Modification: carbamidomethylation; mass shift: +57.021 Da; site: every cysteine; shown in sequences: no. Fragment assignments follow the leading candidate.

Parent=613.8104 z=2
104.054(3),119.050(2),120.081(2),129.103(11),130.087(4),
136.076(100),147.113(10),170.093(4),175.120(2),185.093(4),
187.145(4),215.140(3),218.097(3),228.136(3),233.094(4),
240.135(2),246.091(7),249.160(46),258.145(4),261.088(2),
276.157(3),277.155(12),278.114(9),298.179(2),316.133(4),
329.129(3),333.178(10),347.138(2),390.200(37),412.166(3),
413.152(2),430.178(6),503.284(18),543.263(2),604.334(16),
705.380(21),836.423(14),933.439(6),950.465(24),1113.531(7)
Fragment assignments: 147.11 -> y1 +K, 276.16 -> y2 +E, 333.18 -> y3 +G, 390.20 -> y4 +G, 503.28 -> y5 +L, 604.33 -> y6 +T, 705.38 -> y7 +T, 836.42 -> y8 +M, 950.47 -> y9 +N, 1113.53 -> y10 +Y, 277.16 -> b2 +IY, 129.10 -> y1-H2O, 130.09 -> y1-NH3, 258.15 -> y2-H2O, 249.16 -> a2, 187.15 -> internal TL-CO, 215.14 -> internal TL, 218.10 -> internal NM-CO, 228.14 -> internal LGG, 246.09 -> internal NM, 278.11 -> internal YN, 329.13 -> internal NMT-H2O, 347.14 -> internal NMT, 104.05 -> imm(M), 136.08 -> imm(Y)
Proposed peptide: IYNMTTLGGEK
Certainty: 0.99
Mods: none | Molecular formula: C53H87N13O18S | Calculated mass: 1225.6013 Da | Error: +4.1 ppm | Bond coverage: 10 of 10

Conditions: Experimental condition: organism: Treponema sp. T19; material: cell pellet. The protease here was trypsin. MS instrument: Q Exactive.